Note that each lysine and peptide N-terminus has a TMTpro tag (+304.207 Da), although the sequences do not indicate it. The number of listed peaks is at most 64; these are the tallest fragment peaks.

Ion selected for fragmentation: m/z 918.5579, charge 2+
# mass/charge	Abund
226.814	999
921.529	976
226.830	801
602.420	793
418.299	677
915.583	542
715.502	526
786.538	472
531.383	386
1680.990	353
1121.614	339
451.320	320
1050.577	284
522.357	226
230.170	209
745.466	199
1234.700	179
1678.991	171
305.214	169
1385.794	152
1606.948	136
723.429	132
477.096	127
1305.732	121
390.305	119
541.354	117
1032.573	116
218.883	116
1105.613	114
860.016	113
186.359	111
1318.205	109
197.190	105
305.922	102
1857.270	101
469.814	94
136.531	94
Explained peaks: 305.21: cleaved tag, 390.31: a1, 418.30: b1, 451.32: y1, 522.36: y2, 531.38: b2, 602.42: b3, 715.50: b4, 723.43: y4, 786.54: b5, 915.58: b6, 921.53: y6, 1032.57: y7-H2O, 1050.58: y7, 1121.61: y8, 1234.70: y9, 1305.73: y10, 1385.79: b11
Call: LLALAEPTSNAK
Conf.: 99%
Alternative assignments: none close
Precursor mass error: -0.1 ppm
Bonds covered: 9 of 11
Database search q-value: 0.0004

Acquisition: enzyme=trypsin. Instrument for these spectra: Orbitrap Fusion Lumos.